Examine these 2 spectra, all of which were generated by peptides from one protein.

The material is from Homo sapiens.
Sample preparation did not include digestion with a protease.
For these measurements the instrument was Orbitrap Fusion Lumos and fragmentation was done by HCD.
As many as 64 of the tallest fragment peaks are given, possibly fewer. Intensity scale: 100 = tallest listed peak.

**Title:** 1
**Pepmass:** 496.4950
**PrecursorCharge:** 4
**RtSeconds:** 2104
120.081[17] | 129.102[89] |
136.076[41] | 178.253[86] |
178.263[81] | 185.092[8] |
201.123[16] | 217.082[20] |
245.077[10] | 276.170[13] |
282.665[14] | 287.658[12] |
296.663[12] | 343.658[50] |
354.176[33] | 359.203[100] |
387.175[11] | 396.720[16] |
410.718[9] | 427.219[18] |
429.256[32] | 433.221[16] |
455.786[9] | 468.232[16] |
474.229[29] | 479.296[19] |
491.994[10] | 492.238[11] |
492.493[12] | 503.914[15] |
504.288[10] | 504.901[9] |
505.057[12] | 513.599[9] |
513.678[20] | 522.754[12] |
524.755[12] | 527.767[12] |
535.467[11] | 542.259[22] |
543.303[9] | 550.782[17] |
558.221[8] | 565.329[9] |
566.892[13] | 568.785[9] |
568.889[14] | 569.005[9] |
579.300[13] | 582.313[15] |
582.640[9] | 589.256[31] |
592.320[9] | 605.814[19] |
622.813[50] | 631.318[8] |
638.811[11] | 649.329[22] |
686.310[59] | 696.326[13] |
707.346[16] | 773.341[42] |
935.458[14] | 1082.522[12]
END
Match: RSGKYDLDFKSPDDPSR - firm
What each peak is:
120.081: imm. F
136.076: imm. Y
185.092: int. SP
276.170: int. FK
287.658: b5-H2O^2
296.663: b5^2
343.658: y6^2
354.176: b6^2
359.203: y3
387.175: y7^2
410.718: b7^2
429.256: b4
433.221: b11^3
468.232: b8^2
474.229: y4
491.994: parent-H2O^4
492.238: parent-NH3^4
492.493: parent-NH3^4 M+1
503.914: b13^3
524.755: y9^2
542.259: b14^3
589.256: y5
592.320: b5
605.814: b10^2
638.811: y11^2
649.329: b11^2
686.310: y6
696.326: y12^2
707.346: b6
773.341: y7
935.458: b8
1082.522: b9

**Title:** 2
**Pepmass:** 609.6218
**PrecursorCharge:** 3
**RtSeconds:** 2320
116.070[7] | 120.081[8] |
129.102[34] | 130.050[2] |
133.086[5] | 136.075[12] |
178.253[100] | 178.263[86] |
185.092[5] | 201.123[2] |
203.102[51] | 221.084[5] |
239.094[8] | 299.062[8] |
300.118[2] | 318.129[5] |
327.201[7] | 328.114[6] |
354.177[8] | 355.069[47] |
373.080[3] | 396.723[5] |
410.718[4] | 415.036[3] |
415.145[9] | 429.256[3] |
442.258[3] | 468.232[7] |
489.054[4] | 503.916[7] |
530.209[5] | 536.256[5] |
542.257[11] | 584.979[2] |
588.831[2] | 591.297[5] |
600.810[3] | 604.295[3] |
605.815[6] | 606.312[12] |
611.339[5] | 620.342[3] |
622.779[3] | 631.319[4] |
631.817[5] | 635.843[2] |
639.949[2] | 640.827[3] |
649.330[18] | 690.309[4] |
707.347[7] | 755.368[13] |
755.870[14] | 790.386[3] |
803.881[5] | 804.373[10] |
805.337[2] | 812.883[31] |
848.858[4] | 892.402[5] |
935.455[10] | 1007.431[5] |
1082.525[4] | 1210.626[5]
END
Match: RSGKYDLDFKSPDDPS - firm
What each peak is:
120.081: imm. F
136.075: imm. Y
185.092: y2-H2O
203.102: y2
300.118: y3-H2O
318.129: y3
328.114: int. PDD
354.177: b6^2
410.718: b7^2
415.145: y4-H2O
429.256: b4
468.232: b8^2
530.209: y5
605.815: b10^2
649.330: b11^2
707.347: b6
755.368: b13^2
755.870: b13^2 M+1
803.881: b14-H2O^2
804.373: b14-NH3^2
812.883: b14^2
892.402: y8
935.455: b8
1007.431: y9
1082.525: b9
1210.626: b10

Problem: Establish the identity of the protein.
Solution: Alpha-enolase (ENO1, P06733).

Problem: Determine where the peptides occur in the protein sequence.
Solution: RSGKYDLDFKSPDDPS (253-268), RSGKYDLDFKSPDDPSR (253-269).

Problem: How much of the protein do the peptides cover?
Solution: The sequence coverage is 17 of 434 residues, equal to 4%.